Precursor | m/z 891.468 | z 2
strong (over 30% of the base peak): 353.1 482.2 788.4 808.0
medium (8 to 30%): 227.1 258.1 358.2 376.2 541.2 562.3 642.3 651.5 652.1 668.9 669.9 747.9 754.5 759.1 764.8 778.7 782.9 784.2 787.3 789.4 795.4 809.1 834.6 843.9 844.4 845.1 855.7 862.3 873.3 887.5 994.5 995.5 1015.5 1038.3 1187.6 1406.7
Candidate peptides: {"(-17.03)-QIQELGDKVPEADKTK": "very strong"}
Modifications: cyclisation to pyroglutamate on the N-terminus; Molecular formula: C77H128N20O28; Calculated monoisotopic mass: 1780.9207 Da; Matched intensity: 44%; Backbone bonds with an ion: 8 of 15; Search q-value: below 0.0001; Protein's organism: Trichodesmium erythraeum; Observed mass: 1780.921 Da
Annotation:
353.1  b3
358.2  y3-H2O
376.2  y3
482.2  b4
562.3  y5
788.4  y7
789.4  y7 isotope
887.5  y8
994.5  b9
995.5  b9 isotope
1015.5  y9
1187.6  y11
1406.7  b13

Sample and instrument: Species sampled: Trichodesmium erythraeum IMS101. The sample: strain: IMS101. Proteins were subjected to digestion with trypsin. Tandem mass spectra were obtained on Orbitrap Fusion. MS2 resolution: low (0.5 m/z tolerance).